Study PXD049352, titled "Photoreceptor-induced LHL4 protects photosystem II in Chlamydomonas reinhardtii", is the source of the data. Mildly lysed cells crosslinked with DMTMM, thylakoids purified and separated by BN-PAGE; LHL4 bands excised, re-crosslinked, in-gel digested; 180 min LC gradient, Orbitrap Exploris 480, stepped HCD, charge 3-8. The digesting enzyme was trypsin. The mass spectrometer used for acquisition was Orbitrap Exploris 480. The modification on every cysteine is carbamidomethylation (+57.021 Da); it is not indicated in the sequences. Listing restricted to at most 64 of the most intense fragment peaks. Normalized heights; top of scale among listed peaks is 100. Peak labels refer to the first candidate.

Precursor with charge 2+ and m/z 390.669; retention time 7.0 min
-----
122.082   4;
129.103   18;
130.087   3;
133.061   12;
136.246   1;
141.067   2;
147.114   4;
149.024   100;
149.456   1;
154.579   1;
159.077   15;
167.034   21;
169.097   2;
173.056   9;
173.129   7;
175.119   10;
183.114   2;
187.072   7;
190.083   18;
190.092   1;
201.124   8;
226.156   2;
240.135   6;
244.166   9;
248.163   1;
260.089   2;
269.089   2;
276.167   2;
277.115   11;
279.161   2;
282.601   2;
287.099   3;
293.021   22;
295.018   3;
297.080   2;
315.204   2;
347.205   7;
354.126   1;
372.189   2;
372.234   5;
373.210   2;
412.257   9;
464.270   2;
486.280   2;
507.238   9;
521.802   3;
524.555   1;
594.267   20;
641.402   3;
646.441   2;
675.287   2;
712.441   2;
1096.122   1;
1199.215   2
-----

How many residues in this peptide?
Length: 7 residues.

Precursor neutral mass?
779.323 Da, found by subtracting 1.00728 from the m/z and multiplying the difference by 2.

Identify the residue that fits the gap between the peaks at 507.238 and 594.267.
Gap: 87.029 | Match: serine (S) | Residue mass: 87.032

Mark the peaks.
175.119 is y1 +R, 276.167 is y2 +T, 347.205 is y3 +A, 507.238 is y4 +C, 594.267 is y5 +S, 187.072 is b2 +DA, 159.077 is a2

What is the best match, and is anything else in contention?
DASCATR
Match confidence: 98%
Probable second peptide in the scan: KAGTTATKPAPK (3+, m/z 390.90): 147.114 is y1, 244.166 is y2, 315.204 is y3, 412.257 is y4, 641.402 is y6, 712.441 is y7